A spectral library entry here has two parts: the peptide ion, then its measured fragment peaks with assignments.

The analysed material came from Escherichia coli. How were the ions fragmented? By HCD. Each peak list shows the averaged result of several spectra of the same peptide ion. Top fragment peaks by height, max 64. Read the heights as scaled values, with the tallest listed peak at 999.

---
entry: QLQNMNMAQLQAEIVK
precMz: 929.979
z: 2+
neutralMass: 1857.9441
mass: [129.102, 130.086, 136.076, 147.076, 147.113, 155.082, 169.097, 169.133, 173.128, 175.119, 183.149, 186.124, 197.128, 201.123, 211.144, 212.102, 213.124, 214.118, 214.155, 215.139, 224.138, 225.123, 226.119, 227.102, 229.155, 230.113, 242.150, 243.108, 243.134, 244.129, 246.181, 251.151, 284.124, 314.170, 326.208, 341.182, 344.181, 353.182, 359.263, 369.216, 370.209, 397.209, 428.213, 467.225, 470.298, 488.305, 496.277, 534.363, 559.347, 598.263, 609.307, 625.320, 687.398, 702.322, 712.345, 800.492, 823.943, 912.464, 920.971, 999.593, 1130.622, 1244.668, 1375.698, 1490.734]
I: [275, 117, 150, 146, 258, 152, 139, 166, 127, 177, 203, 556, 336, 197, 223, 268, 152, 153, 293, 214, 136, 133, 183, 133, 845, 354, 299, 194, 102, 739, 178, 225, 816, 176, 266, 348, 156, 244, 103, 310, 179, 999, 133, 271, 417, 115, 604, 142, 178, 192, 136, 589, 163, 178, 382, 193, 355, 336, 232, 338, 225, 314, 136, 157]
label: ["y1-H2O", "y1-NH3", null, null, "y1", null, null, null, null, null, null, null, null, null, null, null, null, null, "a2", null, "b2-H2O", "b2-NH3", null, null, "y2-NH3", null, "b2", null, null, null, "y2", null, null, "internal-AEI", null, null, null, "b3-NH3", "y3", null, "b3", null, null, "b4-NH3", "y4-H2O", "y4", null, null, "y5", "b5-NH3", null, null, "y6", null, null, "y7", null, null, "parent-H2O++", "y9", "y10", "y11", "y12", null]
ID confidence: confident, 99%

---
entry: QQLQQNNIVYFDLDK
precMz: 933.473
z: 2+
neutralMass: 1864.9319
mass: [101.071, 102.055, 103.723, 110.071, 120.081, 128.082, 129.066, 129.102, 130.086, 136.076, 146.093, 147.113, 171.113, 175.119, 197.129, 199.108, 200.140, 201.124, 211.120, 212.103, 227.102, 228.135, 229.094, 239.114, 240.098, 243.110, 244.130, 245.096, 245.129, 255.146, 257.125, 262.139, 263.103, 263.140, 272.172, 283.144, 308.161, 311.140, 325.187, 340.125, 342.177, 352.198, 353.182, 357.151, 375.226, 425.215, 426.165, 444.225, 453.209, 468.184, 470.237, 480.258, 481.243, 490.251, 558.269, 581.268, 637.320, 800.383, 836.403, 899.453, 915.480, 949.494, 950.485, 1103.542]
I: [316, 90, 84, 199, 212, 135, 254, 232, 159, 329, 369, 295, 113, 419, 86, 184, 98, 113, 105, 137, 170, 261, 147, 342, 598, 89, 85, 140, 84, 87, 482, 416, 101, 115, 999, 130, 86, 87, 132, 108, 164, 150, 302, 113, 285, 105, 281, 98, 109, 106, 87, 107, 89, 337, 103, 166, 316, 421, 124, 237, 143, 101, 94, 91]
label: ["a1", null, null, null, "immonium F", null, null, "y1-H2O", "y1-NH3", "immonium Y", null, "y1", null, null, null, null, "internal-NI-CO", null, null, null, null, "internal-NI", "internal-NN", "b2-H2O", "b2-NH3", "internal-QN", "y2-H2O", null, null, null, "b2", "y2", "internal-FD", "internal-VY", null, "internal-YF-CO", null, "internal-YF", null, null, "internal-NNI", "b3-H2O", "b3-NH3", "internal-QNN", "y3", null, "internal-YFD", null, null, null, "internal-QNNI", "b4-H2O", "b4-NH3", "y4", null, null, "y5", "y6", "b7-H2O", "y7", null, "b8-H2O", "b8-H2O isotope", null]
ID confidence: confident, 99%